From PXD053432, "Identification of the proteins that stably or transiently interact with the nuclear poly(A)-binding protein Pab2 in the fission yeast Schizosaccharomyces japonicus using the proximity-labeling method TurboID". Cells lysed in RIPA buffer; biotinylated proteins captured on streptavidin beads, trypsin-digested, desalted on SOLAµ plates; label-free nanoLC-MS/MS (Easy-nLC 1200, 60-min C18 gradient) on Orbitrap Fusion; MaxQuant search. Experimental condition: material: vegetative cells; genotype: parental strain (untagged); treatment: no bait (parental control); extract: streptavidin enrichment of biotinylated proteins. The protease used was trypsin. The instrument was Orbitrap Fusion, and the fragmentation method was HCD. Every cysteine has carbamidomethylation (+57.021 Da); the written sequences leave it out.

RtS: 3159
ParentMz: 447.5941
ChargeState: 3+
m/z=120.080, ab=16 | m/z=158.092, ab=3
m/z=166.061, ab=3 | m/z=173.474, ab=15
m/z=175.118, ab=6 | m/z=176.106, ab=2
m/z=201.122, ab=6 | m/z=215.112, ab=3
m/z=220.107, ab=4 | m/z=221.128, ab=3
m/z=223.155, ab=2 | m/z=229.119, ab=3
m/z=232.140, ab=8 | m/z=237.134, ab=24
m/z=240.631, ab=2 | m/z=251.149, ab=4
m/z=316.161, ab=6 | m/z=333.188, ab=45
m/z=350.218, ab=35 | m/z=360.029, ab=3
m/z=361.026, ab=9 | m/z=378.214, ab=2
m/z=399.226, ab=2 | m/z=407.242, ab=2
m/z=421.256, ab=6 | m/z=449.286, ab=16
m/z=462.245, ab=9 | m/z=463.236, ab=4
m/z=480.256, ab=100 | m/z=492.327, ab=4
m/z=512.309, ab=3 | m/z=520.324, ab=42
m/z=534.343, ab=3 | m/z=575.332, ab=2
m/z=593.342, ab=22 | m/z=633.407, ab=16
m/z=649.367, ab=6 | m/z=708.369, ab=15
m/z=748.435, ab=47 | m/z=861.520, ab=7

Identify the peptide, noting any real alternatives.
VHIVALDIFTGR
Est. probability: 99%

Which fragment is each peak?
y4+ at 480.256, b7+ at 748.435, y3+ at 333.188, b5+ at 520.324, b3+ at 350.218, b2+ at 237.134, y5+ at 593.342, b4+ at 449.286, immonium F at 120.080, b6+ at 633.407, y6+ at 708.369, y4-H2O+ at 462.245, y2+ at 232.140, b8+ at 861.520, internal-HIVA at 421.256, y1+ at 175.118, y3-NH3+ at 316.161, internal-LD-CO at 201.122, a5+ at 492.327, internal-HI at 251.149, y2-NH3+ at 215.112, internal-LD at 229.119, y1-NH3+ at 158.092, y4++ at 240.631, internal-HI-CO at 223.155, internal-VALD at 399.226, y5-H2O+ at 575.332

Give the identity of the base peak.
The identity of the m/z 480.256 peak is y4+: the last 4 residues (FTGR), charge 1+.